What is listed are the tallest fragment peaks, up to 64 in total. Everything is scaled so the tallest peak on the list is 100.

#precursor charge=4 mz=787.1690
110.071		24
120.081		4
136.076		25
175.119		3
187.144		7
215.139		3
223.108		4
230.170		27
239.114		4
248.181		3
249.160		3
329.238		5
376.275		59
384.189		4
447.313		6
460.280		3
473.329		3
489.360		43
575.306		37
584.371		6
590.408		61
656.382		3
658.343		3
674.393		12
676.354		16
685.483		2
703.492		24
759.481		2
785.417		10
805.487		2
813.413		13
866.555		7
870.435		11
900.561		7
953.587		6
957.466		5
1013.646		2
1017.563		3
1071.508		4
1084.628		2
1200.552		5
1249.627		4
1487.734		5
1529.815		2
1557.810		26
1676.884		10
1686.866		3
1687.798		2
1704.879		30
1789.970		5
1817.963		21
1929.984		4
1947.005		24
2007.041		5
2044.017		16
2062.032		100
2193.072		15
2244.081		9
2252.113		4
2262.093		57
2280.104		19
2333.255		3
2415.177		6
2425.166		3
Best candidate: (tmt)-VMDTHGSNEK(tmt)FLEDMSYLTLK(tmt)
Estimated confidence: 99%
Other candidates: none
Mods: a TMT 6/10/11-plex tag on the N-terminus, a TMT 6/10/11-plex tag on K10 and a TMT 6/10/11-plex tag on K21; Error: +0.8 ppm; Matched intensity: 89%; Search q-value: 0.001; Neutral mass: 3144.647 Da
Peak labels: H immonium (110.071); F immonium (120.081); Y immonium (136.076); internal-LT-CO (187.144); internal-LT (215.139); cleaved tag (230.170); internal-TH (239.114); b1 (329.238); y1 (376.275); b2 (460.280); y2 (489.360); b3 (575.306); y3 (590.408); b4-H2O (658.343); b4 (676.354); y4-H2O (685.483); y4 (703.492); a5 (785.417); b5 (813.413); y5 (866.555); b6 (870.435); y6 (953.587); b7 (957.466); b8 (1071.508); y7 (1084.628); b9 (1200.552); a10 (1529.815); b10 (1557.810); a11 (1676.884); b11-H2O (1686.866); b11 (1704.879); a12 (1789.970); b12 (1817.963); b13-NH3 (1929.984); b13 (1947.005); b14-H2O (2044.017); b14 (2062.032); b15 (2193.072); a16 (2252.113); b16-H2O (2262.093); b16 (2280.104); y16 (2333.255); b17-H2O (2425.166)

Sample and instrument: The analysed material came from Homo sapiens. Sample details: material: esophageal biopsy; multiplexed: Barrett's esophagus, paired adjacent normal and non-Barrett's control biopsies. Protease: trypsin. MS instrument: Q Exactive HF-X. Multiply charged fragments may be listed at their singly charged m/z, since the data were charge-deconvoluted.